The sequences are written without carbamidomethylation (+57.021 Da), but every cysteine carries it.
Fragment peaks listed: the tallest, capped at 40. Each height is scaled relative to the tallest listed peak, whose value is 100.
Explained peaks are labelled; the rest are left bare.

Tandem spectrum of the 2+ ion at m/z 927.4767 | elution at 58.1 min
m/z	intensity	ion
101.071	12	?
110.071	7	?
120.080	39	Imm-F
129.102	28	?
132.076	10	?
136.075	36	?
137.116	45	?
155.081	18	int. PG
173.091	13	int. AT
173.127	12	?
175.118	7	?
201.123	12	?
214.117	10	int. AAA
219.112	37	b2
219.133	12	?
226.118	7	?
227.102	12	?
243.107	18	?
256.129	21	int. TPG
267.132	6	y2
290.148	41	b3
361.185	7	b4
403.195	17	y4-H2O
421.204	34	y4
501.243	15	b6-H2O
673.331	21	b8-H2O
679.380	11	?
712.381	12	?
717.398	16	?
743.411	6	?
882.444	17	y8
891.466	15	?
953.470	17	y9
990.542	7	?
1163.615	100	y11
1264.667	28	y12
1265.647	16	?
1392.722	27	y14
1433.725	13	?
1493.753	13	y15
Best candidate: FAAATGATPIAGRFTPGTF
How sure: 99%
Modified residues: none
Molecular formula: C86H128N22O24
Bond coverage: 10 of 18
Observed mass: 1852.939 Da
Residues the ladder does not order: F1-A2, G6-A7, P9-I10, G12-T15, P16-G17, T18-F19

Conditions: Taxon: Homo sapiens. The sample: material: cell lysate; method: SILAC, Q Exactive; silac pair: MCF-10A vs MCF-7. Fragmentation was done with HCD.